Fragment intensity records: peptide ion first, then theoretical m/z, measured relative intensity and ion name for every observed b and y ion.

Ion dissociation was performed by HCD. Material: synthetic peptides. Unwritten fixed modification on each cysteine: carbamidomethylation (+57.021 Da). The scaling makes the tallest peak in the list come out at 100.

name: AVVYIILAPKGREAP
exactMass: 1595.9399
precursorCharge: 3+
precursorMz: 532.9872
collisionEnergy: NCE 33
mz: [116.071, 171.113, 187.108, 270.181, 377.714, 413.233, 469.775, 526.317, 529.273, 582.859, 657.368, 664.390, 713.924, 754.421, 825.458, 938.542, 1051.626, 1164.710]
relInt: [15.3, 77.1, 1.6, 40.6, 18.4, 16.6, 19.3, 41.5, 6.1, 72.1, 5.7, 87.2, 76.7, 100.0, 53.8, 43.4, 22.3, 5.4]
annotation: ["y1", "b2", "y2", "b3", "y7++", "y8++", "y9++", "y10++", "y5", "y11++", "y6", "y12++", "y13++", "y7", "y8", "y9", "y10", "y11"]

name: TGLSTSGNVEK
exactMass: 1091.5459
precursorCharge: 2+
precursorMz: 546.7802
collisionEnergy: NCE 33
mz: [147.113, 159.076, 272.160, 276.155, 359.193, 367.688, 375.224, 411.204, 460.240, 467.746, 489.267, 496.256, 546.288, 547.272, 633.320, 718.337, 734.368, 817.405, 821.400, 934.484, 991.505]
relInt: [14.1, 38.2, 28.1, 13.2, 14.1, 1.4, 7.4, 0.6, 1.6, 2.4, 3.2, 0.8, 22.8, 8.5, 53.0, 0.9, 63.9, 1.2, 100.0, 11.9, 6.7]
annotation: ["y1", "b2", "b3", "y2", "b4", "y7++", "y3", "y8++", "b5", "y9++", "y4", "y10++", "y5", "b6", "y6", "b8", "y7", "b9", "y8", "y9", "y10"]

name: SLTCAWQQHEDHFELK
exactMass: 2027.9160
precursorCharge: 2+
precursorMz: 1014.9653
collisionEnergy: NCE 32
mz: [147.113, 201.123, 260.197, 302.171, 389.239, 462.202, 533.239, 536.308, 673.367, 719.318, 747.315, 748.849, 784.368, 788.394, 820.849, 847.377, 864.383, 885.370, 914.907, 917.436, 941.912, 975.435, 1054.495, 1112.494, 1182.554, 1241.537, 1310.612, 1356.564, 1493.623, 1496.692, 1567.729, 1640.691, 1727.760, 1769.734]
relInt: [32.7, 83.3, 64.1, 43.5, 33.3, 9.4, 47.3, 52.9, 100.0, 24.9, 37.0, 26.8, 15.9, 48.2, 15.9, 19.0, 35.2, 71.6, 40.1, 38.9, 23.5, 8.9, 92.0, 15.6, 30.7, 16.6, 36.3, 33.3, 18.4, 53.0, 30.0, 5.4, 12.8, 7.8]
annotation: ["y1", "b2", "y2", "b3", "y3", "b4", "b5", "y4", "y5", "b6", "b12++", "y11++", "y12++", "y6", "b13++", "b7", "y13++", "b14++", "y14++", "y7", "b15++", "b8", "y8", "b9", "y9", "b10", "y10", "b11", "b12", "y11", "y12", "b13", "y13", "b14"]

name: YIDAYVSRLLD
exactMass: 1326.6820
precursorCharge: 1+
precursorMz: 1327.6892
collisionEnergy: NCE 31
mz: [392.182, 463.219, 603.346, 626.282, 936.515, 968.484, 1081.568, 1194.652]
relInt: [9.1, 16.5, 5.9, 11.3, 100.0, 19.2, 7.2, 26.0]
annotation: ["b3", "b4", "y5", "b5", "y8", "b8", "b9", "b10"]

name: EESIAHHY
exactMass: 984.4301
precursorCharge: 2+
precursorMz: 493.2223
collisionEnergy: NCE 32
mz: [182.081, 259.092, 264.122, 319.140, 320.664, 346.124, 364.180, 402.685, 428.701, 456.199, 527.236, 640.320, 667.305, 727.352, 804.363, 856.395]
relInt: [8.7, 15.5, 3.8, 100.0, 6.8, 3.1, 13.4, 2.3, 1.8, 31.5, 63.3, 12.4, 1.8, 36.7, 1.8, 3.3]
annotation: ["y1", "b2", "y4++", "y2", "y5++", "b3", "y6++", "b7++", "y7++", "y3", "y4", "y5", "b6", "y6", "b7", "y7"]

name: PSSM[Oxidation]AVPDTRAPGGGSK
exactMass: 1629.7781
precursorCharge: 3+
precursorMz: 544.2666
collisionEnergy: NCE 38
mz: [147.113, 185.092, 234.145, 272.124, 415.728, 419.159, 490.197, 502.262, 521.767, 571.302, 573.299, 606.820, 686.318, 767.370, 830.448, 1042.528, 1359.669]
relInt: [60.7, 31.4, 14.8, 7.1, 100.0, 5.0, 8.0, 22.3, 54.0, 5.8, 7.5, 6.1, 14.9, 5.0, 56.0, 99.5, 4.4]
annotation: ["y1", "b2", "y2", "b3", "y9++", "b4", "b5", "y6", "y11++", "y12++", "y7", "y13++", "b7", "y16++", "y9", "y11", "y14"]

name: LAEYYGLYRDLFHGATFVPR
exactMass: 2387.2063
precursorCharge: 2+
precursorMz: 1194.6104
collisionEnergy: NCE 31
mz: [175.119, 185.128, 272.172, 314.171, 371.240, 747.415, 884.474, 885.436, 935.960, 1009.494, 1031.542, 1038.029, 1059.028, 1129.568, 1144.626, 1244.595, 1259.653]
relInt: [10.1, 8.6, 66.3, 21.2, 9.9, 32.0, 24.8, 22.9, 8.7, 22.3, 11.2, 100.0, 25.4, 8.1, 71.1, 63.8, 28.8]
annotation: ["y1", "b2", "y2", "b3", "y3", "y7", "y8", "b15++", "b16++", "b17++", "y9", "y17++", "b18++", "b9", "y10", "b10", "y11"]

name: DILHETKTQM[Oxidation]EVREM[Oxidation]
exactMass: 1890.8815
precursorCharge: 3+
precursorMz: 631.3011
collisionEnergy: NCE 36
mz: [166.053, 229.118, 240.134, 295.096, 342.202, 413.675, 419.227, 451.197, 469.751, 479.261, 533.780, 550.265, 592.276, 607.298, 608.304, 642.800, 679.308, 707.321, 709.352, 721.353, 775.851, 826.343, 832.393, 837.446, 954.402, 1055.450]
relInt: [39.8, 100.0, 12.4, 6.3, 5.5, 2.6, 2.0, 21.4, 5.1, 21.7, 6.6, 32.7, 12.8, 5.0, 19.5, 16.9, 30.8, 26.6, 12.6, 5.4, 33.9, 16.7, 8.2, 4.9, 6.3, 8.0]
annotation: ["y1", "b2", "b4++", "y2", "b3", "y6++", "b7++", "y3", "b8++", "b4", "b9++", "y4", "y9++", "b10++", "b5", "y10++", "y5", "y11++", "b6", "b12++", "y12++", "y6", "y13++", "b7", "y7", "y8"]

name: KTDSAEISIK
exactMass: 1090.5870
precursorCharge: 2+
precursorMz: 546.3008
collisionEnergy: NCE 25
mz: [147.113, 230.150, 260.197, 345.177, 347.229, 373.190, 416.706, 432.209, 460.313, 473.248, 482.253, 503.246, 589.356, 632.289, 660.393, 745.373, 747.425, 832.405, 862.452, 945.489, 963.499]
relInt: [20.3, 9.9, 9.0, 9.6, 11.9, 0.7, 2.8, 1.0, 14.7, 1.5, 1.4, 2.0, 3.9, 8.0, 5.2, 8.5, 20.5, 14.5, 45.2, 26.7, 100.0]
annotation: ["y1", "b2", "y2", "b3", "y3", "b7++", "b8++", "b4", "y4", "b9++", "y9++", "b5", "y5", "b6", "y6", "b7", "y7", "b8", "y8", "b9", "y9"]